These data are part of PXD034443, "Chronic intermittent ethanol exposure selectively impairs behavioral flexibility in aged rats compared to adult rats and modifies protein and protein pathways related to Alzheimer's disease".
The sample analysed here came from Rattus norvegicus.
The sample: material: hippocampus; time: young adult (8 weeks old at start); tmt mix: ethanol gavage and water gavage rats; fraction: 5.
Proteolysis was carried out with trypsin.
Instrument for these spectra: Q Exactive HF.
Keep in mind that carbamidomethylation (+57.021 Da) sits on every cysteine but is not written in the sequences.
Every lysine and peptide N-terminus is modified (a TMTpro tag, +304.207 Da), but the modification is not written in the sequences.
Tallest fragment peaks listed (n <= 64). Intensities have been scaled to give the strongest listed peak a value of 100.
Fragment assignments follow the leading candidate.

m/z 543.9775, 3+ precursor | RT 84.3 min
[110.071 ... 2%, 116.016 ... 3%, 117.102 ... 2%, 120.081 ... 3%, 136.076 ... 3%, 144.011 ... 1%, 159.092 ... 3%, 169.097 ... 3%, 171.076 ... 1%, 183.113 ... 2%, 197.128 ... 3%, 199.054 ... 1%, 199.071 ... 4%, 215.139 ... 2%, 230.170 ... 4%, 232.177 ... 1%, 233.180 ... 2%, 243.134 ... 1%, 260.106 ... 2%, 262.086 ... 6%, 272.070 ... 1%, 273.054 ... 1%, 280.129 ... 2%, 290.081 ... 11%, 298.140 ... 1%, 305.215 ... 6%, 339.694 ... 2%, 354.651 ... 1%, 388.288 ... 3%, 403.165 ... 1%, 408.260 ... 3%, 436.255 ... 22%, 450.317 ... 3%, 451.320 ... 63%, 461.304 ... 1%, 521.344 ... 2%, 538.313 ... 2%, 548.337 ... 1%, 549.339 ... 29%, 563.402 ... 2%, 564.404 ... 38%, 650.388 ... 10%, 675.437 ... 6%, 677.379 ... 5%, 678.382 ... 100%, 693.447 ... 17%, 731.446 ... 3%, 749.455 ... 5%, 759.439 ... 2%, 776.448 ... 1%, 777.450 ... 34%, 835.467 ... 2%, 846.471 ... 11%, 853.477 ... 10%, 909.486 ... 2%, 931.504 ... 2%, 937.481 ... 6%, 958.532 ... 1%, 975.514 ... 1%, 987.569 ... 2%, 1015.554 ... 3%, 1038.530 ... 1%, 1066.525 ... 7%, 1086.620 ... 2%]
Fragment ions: 215.14 [LE-CO internal], 243.13 [LE internal], 260.11 [VC internal], 262.09 [CE-CO internal], 272.07 [CE-H2O internal], 290.08 [CE internal], 305.22 [tag ion], 403.17 [CEL internal], 408.26 [a1+], 436.26 [b1+], 451.32 [y1+], 521.34 [a2+], 549.34 [b2+], 564.40 [y2+], 650.39 [a3+], 675.44 [y3-H2O+], 678.38 [b3+], 693.45 [y3+], 749.46 [a4+], 759.44 [b4-H2O+], 777.45 [b4+], 835.47 [y4-H2O+], 853.48 [y4+], 909.49 [a5+], 937.48 [b5+], 1038.53 [a6+], 1066.53 [b6+]
First choice: MLEVCELK
Confidence: 0.99
Competing matches: none
PTMs: only the fixed ones
Monoisotopic mass: 1628.9127 Da
Backbone bonds with an ion: 7 of 7
Source protein: Myotubularin related protein 7 (Mtmr7, A0A8I6GGY0)
Observed mass: 1628.911 Da